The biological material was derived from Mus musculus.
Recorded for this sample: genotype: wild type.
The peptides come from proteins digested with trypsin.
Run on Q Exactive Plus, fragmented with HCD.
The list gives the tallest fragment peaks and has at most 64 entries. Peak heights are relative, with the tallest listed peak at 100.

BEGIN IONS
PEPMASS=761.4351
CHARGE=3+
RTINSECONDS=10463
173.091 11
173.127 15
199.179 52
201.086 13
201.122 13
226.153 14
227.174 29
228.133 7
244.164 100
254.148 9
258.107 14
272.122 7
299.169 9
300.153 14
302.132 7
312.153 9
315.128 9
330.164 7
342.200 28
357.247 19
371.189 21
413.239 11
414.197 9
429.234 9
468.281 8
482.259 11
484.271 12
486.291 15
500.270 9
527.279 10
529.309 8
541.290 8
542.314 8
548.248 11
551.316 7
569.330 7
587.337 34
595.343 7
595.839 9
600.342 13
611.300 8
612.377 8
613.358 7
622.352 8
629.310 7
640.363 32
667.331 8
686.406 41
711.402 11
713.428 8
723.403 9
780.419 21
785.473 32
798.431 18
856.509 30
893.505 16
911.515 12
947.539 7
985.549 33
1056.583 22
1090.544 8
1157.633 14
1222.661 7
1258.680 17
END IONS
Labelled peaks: y2 244.164; y3 357.247; y4 486.291; y5 587.337; y6 686.406; y7 785.473; y8 856.509; y9 985.549; y10 1056.583; y11 1157.633; y12 1258.680; b2 227.174; b3 342.200; b4 413.239; b5 484.271; b6 541.290; b7 640.363; b8 711.402; b9 798.431; b10 911.515; y2-H2O 226.153; y4-H2O 468.281; y5-H2O 569.330; b7-H2O 622.352; b9-H2O 780.419; b10-H2O 893.505; a2 199.179; internal TA 173.091; internal SL-CO 173.127; internal AE 201.086; internal SL 201.122; internal AGV 228.133; internal DAA 258.107; internal AEA 272.122; internal AAGV 299.169; internal LDA 300.153; internal TAE 302.132; internal VTE-H2O 312.153; internal DAAG 315.128; internal VTE 330.164; internal LDAA 371.189; internal VVTE 429.234
Best hit: LLDAAGVASLLTTAEAVVTEIPK
Confidence: very strong
Formula: C102H176N24O34
Theoretical neutral mass: 2281.2781 Da
Precursor mass error: +2.4 ppm
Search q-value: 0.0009
Protein match: 60 kDa heat shock protein, mitochondrial (Hspd1, P63038)
Protein positions: 529-551
Species: Mus musculus
Observed mass: 2281.283 Da
Peptide ends: one end was not made by the enzyme
Order not fixed by the main ion series: P22-K23